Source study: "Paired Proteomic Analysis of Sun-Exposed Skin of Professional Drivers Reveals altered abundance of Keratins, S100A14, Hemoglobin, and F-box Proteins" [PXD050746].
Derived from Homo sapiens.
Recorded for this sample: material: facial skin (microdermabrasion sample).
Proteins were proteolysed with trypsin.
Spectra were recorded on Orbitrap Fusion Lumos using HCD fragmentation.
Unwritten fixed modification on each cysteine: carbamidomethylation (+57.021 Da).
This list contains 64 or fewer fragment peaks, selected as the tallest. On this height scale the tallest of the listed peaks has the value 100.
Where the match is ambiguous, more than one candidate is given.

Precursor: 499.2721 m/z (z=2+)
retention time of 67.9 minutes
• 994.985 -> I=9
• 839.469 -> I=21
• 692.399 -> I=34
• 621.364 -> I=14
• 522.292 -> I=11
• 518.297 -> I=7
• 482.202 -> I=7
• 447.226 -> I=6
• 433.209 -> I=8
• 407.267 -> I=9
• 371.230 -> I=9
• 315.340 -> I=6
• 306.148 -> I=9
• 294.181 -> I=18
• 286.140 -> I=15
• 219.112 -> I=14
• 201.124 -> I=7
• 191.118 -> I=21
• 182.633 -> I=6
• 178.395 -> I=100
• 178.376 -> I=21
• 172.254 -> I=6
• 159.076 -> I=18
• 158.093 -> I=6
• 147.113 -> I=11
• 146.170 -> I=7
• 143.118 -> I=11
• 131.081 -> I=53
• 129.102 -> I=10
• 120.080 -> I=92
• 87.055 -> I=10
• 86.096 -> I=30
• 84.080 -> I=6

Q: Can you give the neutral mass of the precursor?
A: Evaluating 2 × (m/z − 1.00728) gives 996.530 Da.

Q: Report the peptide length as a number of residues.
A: Its length is 9 residues.

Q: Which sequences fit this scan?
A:
* SAFAVDLFK - secure, 99%

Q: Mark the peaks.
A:
84.08  immonium K-17
86.10  immonium L/I
120.08  immonium F
129.10  y1-18
131.08  a2
147.11  y1
159.08  b2
191.12  int AF-28
219.11  int AF
286.14  int AVD
294.18  y2
306.15  b3
407.27  y3
433.21  int FAVD
522.29  y4
621.36  y5
692.40  y6
839.47  y7

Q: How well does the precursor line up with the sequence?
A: Expected m/z 499.2713; deviation +1.6 ppm.

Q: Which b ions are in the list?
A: b2 and b3.